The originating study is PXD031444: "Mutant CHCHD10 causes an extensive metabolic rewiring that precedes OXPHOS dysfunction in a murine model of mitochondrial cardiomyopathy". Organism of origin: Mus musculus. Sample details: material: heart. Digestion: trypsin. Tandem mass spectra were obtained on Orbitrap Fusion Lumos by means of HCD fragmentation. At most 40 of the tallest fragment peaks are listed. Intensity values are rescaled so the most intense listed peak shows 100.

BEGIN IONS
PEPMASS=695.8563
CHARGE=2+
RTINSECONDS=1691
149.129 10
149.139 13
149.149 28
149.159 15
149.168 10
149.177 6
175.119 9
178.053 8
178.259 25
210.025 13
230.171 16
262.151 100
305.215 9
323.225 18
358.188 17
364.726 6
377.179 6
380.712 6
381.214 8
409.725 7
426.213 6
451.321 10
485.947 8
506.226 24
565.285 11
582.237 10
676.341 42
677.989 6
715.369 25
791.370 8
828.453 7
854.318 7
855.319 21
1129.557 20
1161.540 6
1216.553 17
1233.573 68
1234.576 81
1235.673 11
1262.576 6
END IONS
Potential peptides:
* [TMTpro]-GTHDLWDSR [99%]
Modified residues: a TMTpro tag on the N-terminus
Calculated monoisotopic mass: 1389.6962 Da
Precursor error: +1.4 ppm
Explained intensity: 35%
Cleavages seen: 6 of 8
Precursor neutral mass: 1389.698 Da
Order not fixed by the main ion series: G1-H3
Peak identities: 175.119: y1, 262.151: y2, 305.215: tag ion, 358.188: b4^2, 377.179: y3, 565.285: b7^2, 676.341: y5, 715.369: b4, 791.370: y6, 828.453: b5, 1129.557: b7